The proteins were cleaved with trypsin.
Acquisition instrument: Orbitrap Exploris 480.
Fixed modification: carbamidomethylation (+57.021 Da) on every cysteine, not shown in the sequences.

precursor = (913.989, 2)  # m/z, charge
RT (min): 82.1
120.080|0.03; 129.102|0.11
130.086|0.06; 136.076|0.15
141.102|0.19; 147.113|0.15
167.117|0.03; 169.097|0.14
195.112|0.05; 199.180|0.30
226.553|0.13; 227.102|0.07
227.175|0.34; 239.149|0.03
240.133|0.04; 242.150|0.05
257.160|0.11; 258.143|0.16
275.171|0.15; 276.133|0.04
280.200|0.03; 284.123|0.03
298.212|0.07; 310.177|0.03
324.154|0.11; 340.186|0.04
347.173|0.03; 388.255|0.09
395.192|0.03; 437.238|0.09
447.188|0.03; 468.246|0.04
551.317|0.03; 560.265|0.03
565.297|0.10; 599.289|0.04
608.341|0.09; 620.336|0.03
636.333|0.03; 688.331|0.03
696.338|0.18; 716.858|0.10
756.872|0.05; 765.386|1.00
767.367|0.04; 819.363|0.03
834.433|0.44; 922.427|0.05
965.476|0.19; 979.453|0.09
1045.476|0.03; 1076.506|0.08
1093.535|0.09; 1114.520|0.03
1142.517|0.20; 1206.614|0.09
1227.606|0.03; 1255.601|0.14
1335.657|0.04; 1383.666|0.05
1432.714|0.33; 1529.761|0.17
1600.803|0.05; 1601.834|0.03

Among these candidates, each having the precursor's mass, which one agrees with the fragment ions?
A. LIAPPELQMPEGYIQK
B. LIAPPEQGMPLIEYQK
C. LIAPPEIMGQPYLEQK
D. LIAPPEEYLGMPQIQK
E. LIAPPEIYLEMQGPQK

A, sequence LIAPPELQMPEGYIQK. Matched b and y ions per candidate: 17 for A, 11 for B, 12 for C, 12 for D and 12 for E.

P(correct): 0.99
Fragment ions: {"129.102": "y1-H2O", "130.086": "y1-NH3", "136.076": "immonium Y", "141.102": "internal AP-CO", "147.113": "y1", "167.117": "internal PP-CO", "169.097": "internal AP", "195.112": "internal PP", "199.180": "a2", "227.102": "internal PE", "227.175": "b2", "242.150": "internal LQ", "257.160": "y2-H2O", "258.143": "y2-NH3", "275.171": "y2", "280.200": "b3-H2O", "284.123": "internal PEG", "298.212": "b3", "324.154": "internal PPE", "340.186": "internal PEL", "388.255": "y3", "395.192": "internal APPE", "437.238": "internal PPEL", "447.188": "internal PEGY", "468.246": "internal PELQ", "551.317": "y4", "565.297": "internal PPELQ", "599.289": "internal PELQM", "608.341": "y5", "688.331": "internal PEGYIQ", "696.338": "internal PPELQM", "716.858": "y12 2+", "756.872": "y13-NH3 2+", "765.386": "y13 2+", "834.433": "y7", "965.476": "y8", "1076.506": "y9-NH3", "1093.535": "y9", "1206.614": "y10", "1335.657": "y11", "1432.714": "y12", "1529.761": "y13", "1600.803": "y14"}